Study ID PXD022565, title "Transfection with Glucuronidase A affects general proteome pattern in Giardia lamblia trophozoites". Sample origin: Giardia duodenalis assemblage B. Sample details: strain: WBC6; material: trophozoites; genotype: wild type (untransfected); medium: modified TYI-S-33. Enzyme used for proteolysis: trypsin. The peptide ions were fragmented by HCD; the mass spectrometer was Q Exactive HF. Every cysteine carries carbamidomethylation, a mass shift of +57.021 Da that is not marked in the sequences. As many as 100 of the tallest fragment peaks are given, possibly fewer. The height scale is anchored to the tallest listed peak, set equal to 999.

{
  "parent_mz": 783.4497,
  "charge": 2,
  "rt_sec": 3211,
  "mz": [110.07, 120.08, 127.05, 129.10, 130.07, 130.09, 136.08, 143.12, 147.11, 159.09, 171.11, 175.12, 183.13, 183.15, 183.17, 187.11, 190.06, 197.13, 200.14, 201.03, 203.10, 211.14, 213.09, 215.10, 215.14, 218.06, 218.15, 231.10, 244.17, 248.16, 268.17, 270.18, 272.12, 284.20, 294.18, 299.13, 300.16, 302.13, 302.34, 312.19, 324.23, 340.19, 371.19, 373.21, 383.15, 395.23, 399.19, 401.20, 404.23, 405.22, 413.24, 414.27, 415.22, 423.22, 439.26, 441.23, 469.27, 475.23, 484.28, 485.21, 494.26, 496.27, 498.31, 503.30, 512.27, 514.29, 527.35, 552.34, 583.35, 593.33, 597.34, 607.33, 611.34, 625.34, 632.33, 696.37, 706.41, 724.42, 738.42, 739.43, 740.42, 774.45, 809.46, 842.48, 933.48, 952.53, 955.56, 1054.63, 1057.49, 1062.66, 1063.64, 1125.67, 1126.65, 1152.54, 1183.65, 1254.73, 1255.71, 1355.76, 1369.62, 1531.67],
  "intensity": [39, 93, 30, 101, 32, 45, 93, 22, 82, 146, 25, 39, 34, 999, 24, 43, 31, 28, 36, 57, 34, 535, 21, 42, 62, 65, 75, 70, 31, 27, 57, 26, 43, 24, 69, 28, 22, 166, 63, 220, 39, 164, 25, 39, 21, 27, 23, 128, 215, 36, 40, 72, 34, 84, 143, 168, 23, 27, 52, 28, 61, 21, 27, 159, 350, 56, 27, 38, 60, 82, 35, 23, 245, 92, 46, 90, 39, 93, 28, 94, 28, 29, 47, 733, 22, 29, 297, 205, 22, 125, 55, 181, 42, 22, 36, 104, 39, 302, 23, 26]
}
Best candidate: PITEAVIPLEVWAK (confidence 99%)
Calculated monoisotopic mass: 1564.8865 Da
Share of listed intensity explained: 76%
Backbone bonds with an ion: 11 of 13
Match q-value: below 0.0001
Precursor neutral mass: 1564.885 Da
Order not shown by the fragments: P1-I2, P8-L9
Peak annotations:
129.10 y1-H2O
130.09 y1-NH3
143.12 int AV-CO
147.11 y1
159.09 Imm-W
171.11 int AV
183.15 a2
197.13 int IT-H2O
200.14 y2-H2O
203.10 int TE-CO
211.14 b2
213.09 int TE-H2O
215.14 int IT
218.15 y2
231.10 int TE
284.20 a3
294.18 b3-H2O
300.16 int EAV
302.13 int TEA
312.19 b3
324.23 int IPL
340.19 int PLE
401.20 int TEAV
404.23 y3
413.24 a4
415.22 int ITEA
423.22 b4-H2O
439.26 int PLEV
441.23 b4
484.28 a5
494.26 b5-H2O
503.30 y4
512.27 b5
583.35 a6
593.33 b6-H2O
611.34 b6
625.34 int PLEVW
632.33 y5
696.37 int PLEVWA
706.41 b7-H2O
724.42 b7
774.45 precursor-H2O²⁺
842.48 y7
955.56 y8
1054.63 y9
1125.67 y10
1355.76 y12